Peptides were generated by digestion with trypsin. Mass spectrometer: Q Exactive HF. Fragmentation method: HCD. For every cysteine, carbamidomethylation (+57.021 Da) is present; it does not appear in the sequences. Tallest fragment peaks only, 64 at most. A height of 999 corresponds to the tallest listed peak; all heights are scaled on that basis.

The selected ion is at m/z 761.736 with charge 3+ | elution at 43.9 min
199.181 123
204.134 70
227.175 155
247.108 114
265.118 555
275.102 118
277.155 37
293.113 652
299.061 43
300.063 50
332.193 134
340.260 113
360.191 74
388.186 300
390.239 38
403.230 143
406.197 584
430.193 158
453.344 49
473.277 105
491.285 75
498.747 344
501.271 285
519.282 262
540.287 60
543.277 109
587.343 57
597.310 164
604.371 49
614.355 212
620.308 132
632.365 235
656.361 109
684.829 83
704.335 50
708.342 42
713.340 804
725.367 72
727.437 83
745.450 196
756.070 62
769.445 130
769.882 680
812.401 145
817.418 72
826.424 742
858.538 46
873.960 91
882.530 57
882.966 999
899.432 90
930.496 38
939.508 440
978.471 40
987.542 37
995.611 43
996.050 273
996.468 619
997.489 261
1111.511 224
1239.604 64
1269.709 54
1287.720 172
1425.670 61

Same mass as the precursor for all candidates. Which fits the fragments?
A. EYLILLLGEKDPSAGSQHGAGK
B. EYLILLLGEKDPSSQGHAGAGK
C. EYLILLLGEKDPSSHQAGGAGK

Answer: B, EYLILLLGEKDPSSQGHAGAGK.

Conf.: high, 99%
Fragment ions:
- 199.181: LI-28 internal
- 204.134: y2
- 227.175: LI internal
- 265.118: a2
- 275.102: b2-18
- 277.155: YL internal
- 293.113: b2
- 332.193: y4
- 340.260: LIL internal
- 388.186: b3-18
- 390.239: YLI internal
- 403.230: y5
- 406.197: b3
- 430.193: GEKD internal
- 453.344: LILL internal
- 491.285: a4
- 498.747: y11^2
- 501.271: b4-18
- 519.282: b4
- 540.287: y6
- 597.310: y7
- 604.371: a5
- 614.355: b5-18
- 620.308: y13^2
- 632.365: b5
- 684.829: y14^2
- 704.335: y15-18^2
- 708.342: y8-17
- 713.340: y15^2
- 725.367: y8
- 727.437: b6-18
- 745.450: b6
- 769.882: y16^2
- 812.401: y9
- 817.418: y17-18^2
- 826.424: y17^2
- 858.538: b7
- 873.960: y18-18^2
- 882.966: y18^2
- 899.432: y10
- 930.496: y19-18^2
- 939.508: y19^2
- 978.471: y11-18
- 987.542: y20-17^2
- 996.050: y20^2
- 1111.511: y12
- 1239.604: y13
- 1269.709: b11-18
- 1287.720: b11
- 1425.670: y15